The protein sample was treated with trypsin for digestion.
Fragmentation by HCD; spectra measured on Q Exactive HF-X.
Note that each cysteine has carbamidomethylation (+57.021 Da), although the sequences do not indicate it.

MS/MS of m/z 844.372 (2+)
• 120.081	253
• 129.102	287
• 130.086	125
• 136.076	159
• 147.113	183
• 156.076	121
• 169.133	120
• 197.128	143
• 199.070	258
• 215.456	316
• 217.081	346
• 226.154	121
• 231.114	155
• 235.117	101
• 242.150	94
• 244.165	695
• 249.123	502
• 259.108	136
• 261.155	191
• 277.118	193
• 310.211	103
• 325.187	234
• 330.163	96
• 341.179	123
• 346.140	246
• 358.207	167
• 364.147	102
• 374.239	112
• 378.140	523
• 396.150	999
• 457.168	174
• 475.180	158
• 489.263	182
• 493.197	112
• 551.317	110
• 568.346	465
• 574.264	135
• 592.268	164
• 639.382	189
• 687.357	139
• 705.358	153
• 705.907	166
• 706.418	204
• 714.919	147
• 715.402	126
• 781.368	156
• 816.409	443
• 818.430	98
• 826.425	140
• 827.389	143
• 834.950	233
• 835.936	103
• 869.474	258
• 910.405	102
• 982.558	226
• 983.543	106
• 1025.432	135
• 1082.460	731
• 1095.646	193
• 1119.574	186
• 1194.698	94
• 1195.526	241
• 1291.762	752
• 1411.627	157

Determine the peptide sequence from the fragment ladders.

Precursor m/z 844.372 at 2+ works out to 1686.729 Da neutral mass.

y ions read from the C-terminal end; the starting point is water plus a proton (19.018):
y1 147.113: +128.095 = K
y2 261.155: +114.042 = N
y3 374.239: +113.084 = L/I
y4 489.263: +115.024 = D
y6 781.368: +292.105 = maybe E + Y; order not shown
y7 910.405: +129.037 = E
y8 1025.432: +115.027 = D
y9 1082.460: +57.028 = G
y10 1195.526: +113.066 = L/I
Final y -> MH+: 492.21 = a gap (residues unknown)

b series read N-terminus first; origin at a proton (1.007):
b2 277.118: +276.111 = maybe E + F; order not shown
b3 364.147: +87.029 = S
b4 493.197: +129.050 = E

Result: <276.111>SELGDE<292.105>DLNK, incomplete where a mass is shown. Read L as L or I.

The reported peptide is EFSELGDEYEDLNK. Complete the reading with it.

The gap of 276.111 is EF, calculated 276.111.
The gap of 292.105 is YE, calculated 292.106.
The peptide's calculated mass is 1686.726 Da.

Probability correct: 99%
Identified fragments:
147.113 y1
261.155 y2
374.239 y3
489.263 y4
781.368 y6
910.405 y7
1025.432 y8
1082.460 y9
1195.526 y10
1411.627 y12
277.118 b2
364.147 b3
493.197 b4
129.102 y1-H2O
130.086 y1-NH3
259.108 b2-H2O
346.140 b3-H2O
475.180 b4-H2O
249.123 a2
330.163 int. SEL
120.081 imm. F
136.076 imm. Y